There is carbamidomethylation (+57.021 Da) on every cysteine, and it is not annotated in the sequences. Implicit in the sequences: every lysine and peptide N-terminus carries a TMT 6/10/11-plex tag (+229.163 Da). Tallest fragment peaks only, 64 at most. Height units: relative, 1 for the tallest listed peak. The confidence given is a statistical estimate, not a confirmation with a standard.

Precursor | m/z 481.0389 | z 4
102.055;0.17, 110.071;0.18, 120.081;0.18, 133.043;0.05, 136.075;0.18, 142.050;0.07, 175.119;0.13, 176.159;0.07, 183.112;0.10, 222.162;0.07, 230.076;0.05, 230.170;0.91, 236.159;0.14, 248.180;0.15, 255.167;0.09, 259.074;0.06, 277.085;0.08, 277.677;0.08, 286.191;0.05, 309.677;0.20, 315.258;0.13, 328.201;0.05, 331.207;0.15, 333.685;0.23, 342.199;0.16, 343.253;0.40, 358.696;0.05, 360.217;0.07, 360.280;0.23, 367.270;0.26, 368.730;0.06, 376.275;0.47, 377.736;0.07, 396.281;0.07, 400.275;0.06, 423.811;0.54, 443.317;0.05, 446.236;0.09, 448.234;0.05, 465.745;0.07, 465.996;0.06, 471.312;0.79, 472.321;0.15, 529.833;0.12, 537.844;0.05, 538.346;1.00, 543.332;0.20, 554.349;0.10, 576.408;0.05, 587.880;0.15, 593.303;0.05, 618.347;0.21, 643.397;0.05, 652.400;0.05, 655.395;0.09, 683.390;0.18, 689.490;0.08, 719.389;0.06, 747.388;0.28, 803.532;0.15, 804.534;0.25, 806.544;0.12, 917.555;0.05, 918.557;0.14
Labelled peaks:
| m/z | ion |
|---|---|
| 102.055 | E immonium |
| 230.076 | int ND |
| 230.170 | cleaved tag |
| 259.074 | int M(ox)E-H2O |
| 277.085 | int M(ox)E |
| 315.258 | a1 |
| 343.253 | b1 |
| 367.270 | y2++ |
| 376.275 | y1 |
| 423.811 | y3++ |
| 443.317 | a2 |
| 471.312 | b2 |
| 472.321 | y4-H2O++ |
| 529.833 | y5-NH3++ |
| 538.346 | y5++ |
| 554.349 | b3-CH4SO |
| 587.880 | y6++ |
| 618.347 | b3 |
| 643.397 | y7-H2O++ |
| 652.400 | y7++ |
| 683.390 | b4-CH4SO |
| 719.389 | a4 |
| 747.388 | b4 |
What it could be:
1. LQM(ox)EVNDIKK (0.99)
PTMs: oxidation on M3
Chemical formula: C76[13C]12H152N17[15N]3O24S
Monoisotopic mass: 1920.1323 Da
Share of listed intensity explained: 59%
Cleavages seen: 8 of 9
Species: Mus musculus

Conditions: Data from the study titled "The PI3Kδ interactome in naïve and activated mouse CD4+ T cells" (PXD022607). In terms of species, the sample is from Mus musculus. Conditions of this sample: material: CD4+ T cell blasts; extract: streptavidin affinity purification; mixed: p110δ-AviTag vs control pull-down, unstimulated vs TCR-stimulated. The digestion used trypsin. Tandem mass spectra were obtained on Q Exactive Plus by means of HCD fragmentation.